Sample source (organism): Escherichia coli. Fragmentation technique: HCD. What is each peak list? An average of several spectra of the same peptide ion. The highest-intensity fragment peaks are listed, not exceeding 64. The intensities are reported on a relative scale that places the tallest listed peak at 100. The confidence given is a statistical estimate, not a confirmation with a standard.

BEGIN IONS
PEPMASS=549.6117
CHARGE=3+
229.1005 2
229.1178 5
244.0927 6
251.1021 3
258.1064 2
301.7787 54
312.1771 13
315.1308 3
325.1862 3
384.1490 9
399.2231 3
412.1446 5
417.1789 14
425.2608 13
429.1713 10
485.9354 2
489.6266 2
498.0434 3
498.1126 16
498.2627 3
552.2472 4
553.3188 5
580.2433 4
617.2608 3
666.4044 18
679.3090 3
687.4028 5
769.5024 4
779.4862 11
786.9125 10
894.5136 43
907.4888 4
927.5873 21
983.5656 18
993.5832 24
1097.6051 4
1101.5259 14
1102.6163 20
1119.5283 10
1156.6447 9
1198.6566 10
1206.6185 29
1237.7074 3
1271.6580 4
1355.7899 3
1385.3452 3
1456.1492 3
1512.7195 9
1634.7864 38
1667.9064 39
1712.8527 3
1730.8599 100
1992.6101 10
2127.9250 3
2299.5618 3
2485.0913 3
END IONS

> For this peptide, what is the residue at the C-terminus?
Arginine, R.

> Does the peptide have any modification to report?
Yes. Modification entry: oxidation on M3.

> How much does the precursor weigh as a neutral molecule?
A neutral mass of 1645.813 Da follows from (m/z − 1.00728) × 3.

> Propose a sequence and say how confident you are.
LDM[Oxidation]DYVDILQIHR
Confidence: 99%

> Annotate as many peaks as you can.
{"312.1771": "y2", "425.2608": "y3", "553.3188": "y4", "666.4044": "y5", "779.4862": "y6", "894.5136": "y7", "993.5832": "y8", "1156.6447": "y9", "229.1178": "b2", "1271.6580": "b11-CH4SO"}

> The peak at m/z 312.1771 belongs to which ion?
m/z 312.1771 corresponds to y2, i.e. the last 2 residues (HR), charge 1+.

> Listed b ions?
b2.

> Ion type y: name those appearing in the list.
y2, y3, y4, y5, y6, y7, y8 and y9.